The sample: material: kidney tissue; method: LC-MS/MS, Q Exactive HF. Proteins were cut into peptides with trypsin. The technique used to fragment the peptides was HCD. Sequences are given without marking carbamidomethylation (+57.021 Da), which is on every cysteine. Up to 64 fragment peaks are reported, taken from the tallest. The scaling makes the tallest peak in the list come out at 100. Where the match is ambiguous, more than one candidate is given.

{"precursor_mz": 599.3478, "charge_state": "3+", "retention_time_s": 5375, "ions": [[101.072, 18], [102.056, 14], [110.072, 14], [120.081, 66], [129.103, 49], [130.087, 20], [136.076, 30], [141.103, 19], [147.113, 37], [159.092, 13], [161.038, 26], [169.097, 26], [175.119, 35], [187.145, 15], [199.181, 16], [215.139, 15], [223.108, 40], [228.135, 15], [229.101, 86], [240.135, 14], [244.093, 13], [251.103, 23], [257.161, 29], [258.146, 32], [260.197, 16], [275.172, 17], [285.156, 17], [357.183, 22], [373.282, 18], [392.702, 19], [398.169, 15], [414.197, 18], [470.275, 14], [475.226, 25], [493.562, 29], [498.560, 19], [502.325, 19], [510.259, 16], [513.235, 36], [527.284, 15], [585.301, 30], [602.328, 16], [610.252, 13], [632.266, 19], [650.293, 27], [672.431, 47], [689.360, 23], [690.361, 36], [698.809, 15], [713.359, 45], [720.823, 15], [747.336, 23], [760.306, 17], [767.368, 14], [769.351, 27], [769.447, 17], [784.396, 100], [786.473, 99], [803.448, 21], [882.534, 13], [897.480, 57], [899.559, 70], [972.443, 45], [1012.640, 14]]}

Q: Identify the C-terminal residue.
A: That is lysine (K).

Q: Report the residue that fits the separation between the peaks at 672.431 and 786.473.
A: Difference 114.042, in line with asparagine (N) (residue mass 114.043).

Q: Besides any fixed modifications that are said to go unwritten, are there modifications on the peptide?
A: None.

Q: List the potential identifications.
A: KQNVDQALLNGLELLK
Match confidence: high, 99%
Close rivals: none

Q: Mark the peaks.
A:
101.07 → immonium Q
102.06 → immonium E
129.10 → y1-H2O
130.09 → y1-NH3
147.11 → y1
187.15 → y3^2
228.14 → internal LN
240.14 → b2-NH3
244.09 → internal DQ
257.16 → b2
260.20 → y2
285.16 → internal LNG
357.18 → b6^2
373.28 → y3
392.70 → b7^2
414.20 → internal VDQA
470.28 → b4
502.33 → y4
585.30 → b5
672.43 → y6
713.36 → b6
767.37 → b7-NH3
769.45 → y7-NH3
784.40 → b7
786.47 → y7
882.53 → y8-NH3
897.48 → b8
899.56 → y8
1012.64 → y9

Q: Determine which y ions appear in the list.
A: y1, y2, y3, y4, y6, y7, y8 and y9.

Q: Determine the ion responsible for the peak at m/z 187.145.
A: The ion observed at m/z 187.145 is y3^2. It represents the last 3 residues (LLK), charge 2+.